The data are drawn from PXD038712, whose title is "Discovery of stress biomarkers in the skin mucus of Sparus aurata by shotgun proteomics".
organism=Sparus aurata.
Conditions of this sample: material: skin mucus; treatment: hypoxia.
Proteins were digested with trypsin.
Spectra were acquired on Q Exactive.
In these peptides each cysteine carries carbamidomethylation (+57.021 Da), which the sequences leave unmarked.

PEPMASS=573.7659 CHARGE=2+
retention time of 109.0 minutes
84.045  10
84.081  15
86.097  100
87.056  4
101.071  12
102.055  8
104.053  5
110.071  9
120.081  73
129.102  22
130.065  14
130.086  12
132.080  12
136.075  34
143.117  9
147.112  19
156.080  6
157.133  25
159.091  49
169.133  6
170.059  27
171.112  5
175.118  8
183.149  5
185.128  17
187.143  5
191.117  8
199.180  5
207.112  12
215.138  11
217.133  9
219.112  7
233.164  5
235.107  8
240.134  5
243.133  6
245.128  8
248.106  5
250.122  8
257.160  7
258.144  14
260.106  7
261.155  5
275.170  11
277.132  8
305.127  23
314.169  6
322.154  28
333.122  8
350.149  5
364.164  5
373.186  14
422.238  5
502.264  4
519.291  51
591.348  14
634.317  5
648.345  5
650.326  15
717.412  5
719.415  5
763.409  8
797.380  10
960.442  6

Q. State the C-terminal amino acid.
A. Lysine, K.

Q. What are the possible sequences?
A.
1) WYYDPFQK (prob. 0.99)

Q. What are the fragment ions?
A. imm. F 120.081 | y4 519.291 | imm. W 159.091 | imm. Y 136.075 | a2 322.154 | y1-H2O 129.102 | y1 147.112 | imm. K-NH3 84.081 | PFQ internal 373.186 | y2-NH3 258.144 | imm. Q 101.071 | y1-NH3 130.086 | y2 275.170 | imm. Q-NH3 84.045 | y6 797.380 | y2-H2O 257.160 | y7 960.442 | y5 634.317 | y3 422.238 | b2 350.149 | y4-NH3 502.264

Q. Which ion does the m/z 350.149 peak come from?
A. It is b2 at m/z 350.149: the first 2 residues (WY), charge 1+.

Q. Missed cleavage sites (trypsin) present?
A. Missed sites: 0.

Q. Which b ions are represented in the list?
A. b2.